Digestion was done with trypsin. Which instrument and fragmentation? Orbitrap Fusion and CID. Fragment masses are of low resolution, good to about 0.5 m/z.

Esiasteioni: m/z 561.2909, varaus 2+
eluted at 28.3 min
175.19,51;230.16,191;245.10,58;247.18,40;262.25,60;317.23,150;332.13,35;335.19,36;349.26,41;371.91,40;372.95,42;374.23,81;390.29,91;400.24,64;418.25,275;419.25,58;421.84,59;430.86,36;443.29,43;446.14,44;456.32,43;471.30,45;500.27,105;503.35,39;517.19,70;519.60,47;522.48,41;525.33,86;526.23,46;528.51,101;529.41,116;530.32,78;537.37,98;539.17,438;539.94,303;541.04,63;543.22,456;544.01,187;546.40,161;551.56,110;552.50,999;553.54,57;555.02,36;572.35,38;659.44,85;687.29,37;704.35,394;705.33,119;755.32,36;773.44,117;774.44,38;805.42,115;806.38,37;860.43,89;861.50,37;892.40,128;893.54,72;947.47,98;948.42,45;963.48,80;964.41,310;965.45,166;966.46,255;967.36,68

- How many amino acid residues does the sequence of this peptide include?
  Peptide length = 9 residues.

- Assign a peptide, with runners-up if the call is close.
  (+229.16)-STPGSNSSR (near certain)

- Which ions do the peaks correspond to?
  175.19: y1, 245.10: y2-NH3, 262.25: y2, 317.23: b1, 332.13: y3-NH3, 349.26: y3, 390.29: a2, 400.24: b2-H2O, 418.25: b2, 419.25: b2 isotope, 446.14: y4-NH3, 552.50: prec-H2O²⁺, 572.35: b4, 659.44: b5, 687.29: y7-NH3, 704.35: y7, 705.33: y7 isotope, 755.32: b6-H2O, 773.44: b6, 774.44: b6 isotope, 805.42: y8, 806.38: y8 isotope, 860.43: b7, 861.50: b7 isotope, 947.47: b8, 948.42: b8 isotope